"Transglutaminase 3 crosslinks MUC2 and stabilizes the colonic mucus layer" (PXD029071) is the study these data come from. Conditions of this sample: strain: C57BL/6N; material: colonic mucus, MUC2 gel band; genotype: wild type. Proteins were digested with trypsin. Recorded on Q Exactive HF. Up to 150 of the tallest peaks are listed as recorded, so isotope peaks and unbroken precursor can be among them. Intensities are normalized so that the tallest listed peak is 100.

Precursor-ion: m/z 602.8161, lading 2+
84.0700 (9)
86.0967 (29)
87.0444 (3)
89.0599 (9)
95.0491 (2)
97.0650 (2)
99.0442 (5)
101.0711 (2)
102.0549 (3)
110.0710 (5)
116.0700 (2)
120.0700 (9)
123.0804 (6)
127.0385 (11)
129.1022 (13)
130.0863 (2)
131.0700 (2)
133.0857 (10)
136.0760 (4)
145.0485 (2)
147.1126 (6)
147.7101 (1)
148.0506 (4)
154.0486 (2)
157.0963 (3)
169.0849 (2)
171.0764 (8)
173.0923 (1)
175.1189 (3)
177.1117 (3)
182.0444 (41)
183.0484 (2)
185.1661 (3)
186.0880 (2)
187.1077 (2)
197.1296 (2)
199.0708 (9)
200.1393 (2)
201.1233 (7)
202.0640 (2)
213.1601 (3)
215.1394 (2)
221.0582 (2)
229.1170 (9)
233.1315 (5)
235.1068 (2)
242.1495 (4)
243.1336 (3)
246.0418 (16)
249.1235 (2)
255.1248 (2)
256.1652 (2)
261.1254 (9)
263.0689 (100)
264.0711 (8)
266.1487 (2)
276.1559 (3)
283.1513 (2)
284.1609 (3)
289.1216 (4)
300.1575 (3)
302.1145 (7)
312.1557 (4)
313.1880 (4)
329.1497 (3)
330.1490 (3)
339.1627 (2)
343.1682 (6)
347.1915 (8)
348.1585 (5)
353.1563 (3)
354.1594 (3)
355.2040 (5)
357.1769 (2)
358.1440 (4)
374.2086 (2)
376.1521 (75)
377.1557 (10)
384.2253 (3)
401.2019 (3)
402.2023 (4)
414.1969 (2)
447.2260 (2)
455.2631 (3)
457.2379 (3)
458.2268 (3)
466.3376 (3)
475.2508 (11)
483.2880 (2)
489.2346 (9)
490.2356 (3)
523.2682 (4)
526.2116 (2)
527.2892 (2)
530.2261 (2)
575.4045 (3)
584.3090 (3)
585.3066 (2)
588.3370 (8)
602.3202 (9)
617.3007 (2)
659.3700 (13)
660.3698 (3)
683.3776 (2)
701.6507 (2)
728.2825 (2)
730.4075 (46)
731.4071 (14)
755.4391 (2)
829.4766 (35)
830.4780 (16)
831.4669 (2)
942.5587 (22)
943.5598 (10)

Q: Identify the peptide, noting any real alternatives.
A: DM(ox)IVAAIQAEK (0.99)

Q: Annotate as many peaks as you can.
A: 86.0967 imm(L/I), 101.0711 imm(Q), 102.0549 imm(E), 129.1022 y_1-H2O, 130.0863 y_1-NH3, 147.1126 y_1, 185.1661 int(IV-CO), 199.0708 b_2-CH4SO, 213.1601 int(IV), 233.1315 int(M(ox)I-CO), 242.1495 int(IQ), 256.1652 int(AAI), 261.1254 int(M(ox)I), 263.0689 b_2, 264.0711 b_2 iso1, 276.1559 y_2, 312.1557 b_3-CH4SO, 313.1880 int(AIQ), 347.1915 y_3, 348.1585 a_3, 358.1440 b_3-H2O, 376.1521 b_3, 377.1557 b_3 iso1, 384.2253 int(AAIQ), 457.2379 y_4-H2O, 458.2268 y_4-NH3, 475.2508 y_4, 588.3370 y_5, 617.3007 b_6, 659.3700 y_6, 660.3698 y_6 iso1, 730.4075 y_7, 731.4071 y_7 iso1, 829.4766 y_8, 830.4780 y_8 iso1, 942.5587 y_9, 943.5598 y_9 iso1

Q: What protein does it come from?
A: Histone H1.0 (H1-0, P10922), residues 30 to 40; number of other genes with the same peptide: 1.